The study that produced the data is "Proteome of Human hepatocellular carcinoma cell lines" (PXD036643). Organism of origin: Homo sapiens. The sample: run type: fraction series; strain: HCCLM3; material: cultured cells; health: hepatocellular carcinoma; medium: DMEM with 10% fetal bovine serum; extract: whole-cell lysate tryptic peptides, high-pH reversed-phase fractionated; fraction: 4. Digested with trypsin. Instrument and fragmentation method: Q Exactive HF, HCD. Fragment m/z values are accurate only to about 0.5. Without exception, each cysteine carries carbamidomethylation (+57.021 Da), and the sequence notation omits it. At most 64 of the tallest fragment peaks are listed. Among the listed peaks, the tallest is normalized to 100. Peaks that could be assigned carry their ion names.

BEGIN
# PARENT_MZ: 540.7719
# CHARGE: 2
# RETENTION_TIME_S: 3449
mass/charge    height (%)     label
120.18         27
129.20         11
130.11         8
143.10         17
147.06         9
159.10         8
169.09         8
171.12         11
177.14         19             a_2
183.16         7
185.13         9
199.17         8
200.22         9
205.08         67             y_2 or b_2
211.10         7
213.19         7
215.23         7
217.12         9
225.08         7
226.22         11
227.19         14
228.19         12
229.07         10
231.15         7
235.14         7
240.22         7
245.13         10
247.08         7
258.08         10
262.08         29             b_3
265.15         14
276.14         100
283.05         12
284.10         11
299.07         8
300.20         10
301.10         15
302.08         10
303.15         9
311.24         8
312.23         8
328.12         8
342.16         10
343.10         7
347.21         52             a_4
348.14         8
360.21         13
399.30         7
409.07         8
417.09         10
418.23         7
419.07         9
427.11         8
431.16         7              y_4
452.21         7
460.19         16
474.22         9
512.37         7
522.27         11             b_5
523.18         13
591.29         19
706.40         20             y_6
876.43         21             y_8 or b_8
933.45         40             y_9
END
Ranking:
#1 FGGIFQEPVS, secure
Precursor error: +0.4 ppm
Cleavages seen: 5 of 9
Protein: Very large A-kinase anchor protein (CRYBG3, Q68DQ2)
Position in protein: 2255-2264
Organism: Homo sapiens
Specificity: one end was not made by the enzyme